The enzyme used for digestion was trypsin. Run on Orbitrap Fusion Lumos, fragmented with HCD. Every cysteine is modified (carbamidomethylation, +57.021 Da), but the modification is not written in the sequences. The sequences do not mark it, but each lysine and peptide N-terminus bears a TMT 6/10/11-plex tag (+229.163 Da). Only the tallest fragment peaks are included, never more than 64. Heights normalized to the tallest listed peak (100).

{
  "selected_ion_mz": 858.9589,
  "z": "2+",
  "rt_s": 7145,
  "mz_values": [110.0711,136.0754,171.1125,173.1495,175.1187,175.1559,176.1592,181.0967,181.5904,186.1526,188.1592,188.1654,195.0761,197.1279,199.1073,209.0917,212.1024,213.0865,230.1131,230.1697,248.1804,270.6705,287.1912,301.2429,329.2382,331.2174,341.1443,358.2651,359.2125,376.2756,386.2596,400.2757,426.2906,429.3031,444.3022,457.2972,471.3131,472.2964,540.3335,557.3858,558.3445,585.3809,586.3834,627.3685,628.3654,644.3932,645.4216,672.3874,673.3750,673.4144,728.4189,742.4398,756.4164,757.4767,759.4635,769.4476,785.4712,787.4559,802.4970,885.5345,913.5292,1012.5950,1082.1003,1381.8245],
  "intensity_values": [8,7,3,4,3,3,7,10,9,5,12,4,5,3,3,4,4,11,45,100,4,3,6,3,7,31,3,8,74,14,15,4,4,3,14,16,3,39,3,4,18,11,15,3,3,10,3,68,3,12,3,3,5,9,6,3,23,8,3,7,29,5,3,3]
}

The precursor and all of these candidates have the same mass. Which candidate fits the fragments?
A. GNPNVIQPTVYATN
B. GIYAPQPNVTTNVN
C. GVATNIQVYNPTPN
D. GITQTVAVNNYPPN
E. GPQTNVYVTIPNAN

Option C: GVATNIQVYNPTPN.

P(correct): 0.99
Fragment annotation: 136.0754 -> imm Y | 212.1024 -> y2-H2O | 213.0865 -> y2-NH3 | 230.1131 -> y2 | 230.1697 -> whole tag | 287.1912 -> b1 | 358.2651 -> a2 | 386.2596 -> b2 | 429.3031 -> a3 | 457.2972 -> b3 | 540.3335 -> b4-H2O | 558.3445 -> b4 | 644.3932 -> a5 | 672.3874 -> b5 | 757.4767 -> a6 | 785.4712 -> b6 | 885.5345 -> a7 | 913.5292 -> b7 | 1012.5950 -> b8